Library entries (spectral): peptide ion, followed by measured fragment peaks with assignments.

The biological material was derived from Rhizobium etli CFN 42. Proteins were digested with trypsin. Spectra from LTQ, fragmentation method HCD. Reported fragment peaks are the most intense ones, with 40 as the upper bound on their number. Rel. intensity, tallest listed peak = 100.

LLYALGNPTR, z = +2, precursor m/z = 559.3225
1004.553[7] (y9)
891.470[100] (y8)
825.497[5]
801.468[5]
739.375[4]
728.406[56] (y7)
706.378[4]
697.437[7]
688.388[10]
687.898[7]
657.369[50] (y6)
584.352[25]
544.285[61] (y5)
487.263[8] (y4)
461.277[8] (b4)
433.282[4] (a4)
390.239[11] (b3)
373.220[11] (y3)
369.175[4]
356.201[11]
348.192[11] (internal LYA)
345.217[4]
303.176[4]
298.213[4]
288.204[5]
285.165[12]
277.155[4] (internal LY)
249.160[4] (internal LY-CO)
235.108[13] (internal YA)
227.176[36] (b2)
207.113[12] (internal YA-CO)
199.181[57] (a2)
178.271[7]
178.261[27]
175.119[14] (y1)
136.076[28] (immonium Y)
130.065[8]
129.111[26]
120.081[6]
110.072[5]
Match probability: 0.99